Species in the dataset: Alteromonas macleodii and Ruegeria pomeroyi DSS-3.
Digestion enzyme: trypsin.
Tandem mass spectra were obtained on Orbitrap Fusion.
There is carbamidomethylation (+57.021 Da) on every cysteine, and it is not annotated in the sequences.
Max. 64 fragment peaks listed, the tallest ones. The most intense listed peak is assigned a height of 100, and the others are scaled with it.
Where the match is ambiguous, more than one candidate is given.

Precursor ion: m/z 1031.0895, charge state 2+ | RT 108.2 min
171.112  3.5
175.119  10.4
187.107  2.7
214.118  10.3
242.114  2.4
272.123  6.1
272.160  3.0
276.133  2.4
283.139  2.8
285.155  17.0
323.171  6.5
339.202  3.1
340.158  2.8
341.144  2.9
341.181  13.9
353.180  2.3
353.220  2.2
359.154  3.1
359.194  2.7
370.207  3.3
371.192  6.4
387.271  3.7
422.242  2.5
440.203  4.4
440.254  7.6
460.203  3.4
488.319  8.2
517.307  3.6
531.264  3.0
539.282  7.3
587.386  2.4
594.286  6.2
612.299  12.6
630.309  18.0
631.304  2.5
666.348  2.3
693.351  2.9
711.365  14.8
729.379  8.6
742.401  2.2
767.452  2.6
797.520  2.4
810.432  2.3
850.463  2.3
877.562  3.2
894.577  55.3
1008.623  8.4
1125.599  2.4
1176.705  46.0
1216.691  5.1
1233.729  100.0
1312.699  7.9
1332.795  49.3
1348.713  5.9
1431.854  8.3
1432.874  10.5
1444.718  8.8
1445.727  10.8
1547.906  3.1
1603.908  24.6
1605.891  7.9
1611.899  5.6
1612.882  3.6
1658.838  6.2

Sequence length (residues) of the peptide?
21 amino acid residues.

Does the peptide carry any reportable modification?
Nope.

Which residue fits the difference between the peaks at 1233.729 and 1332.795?
Observed difference: 99.066. Matching residue: valine (V). Residue mass: 99.068.

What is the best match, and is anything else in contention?
VATSVGDVVGPANPPLVTLVR
Probability: 99%

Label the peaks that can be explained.
y1	175.119
y3	387.271
y4	488.319
y5	587.386
y7	797.520
y8	894.577
y9	1008.623
y11	1176.705
y12	1233.729
y13	1332.795
y14	1431.854
y16	1603.908
b2	171.112
b3	272.160
b4	359.194
b7	630.309
b8	729.379
y12-17	1216.691
b4-18	341.181
b5-18	440.254
b7-18	612.299
b8-18	711.365
b9-18	810.432
int. SV	187.107
int. VGD	272.123
int. PAN	283.139
int. GPAN	340.158
int. VVGP	353.220
int. SVGD	359.154
int. VGDV	371.192
int. NPPL	422.242

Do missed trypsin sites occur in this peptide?
No.

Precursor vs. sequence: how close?
The theoretical value, m/z 1031.0888, yields a relative error of +0.7 ppm.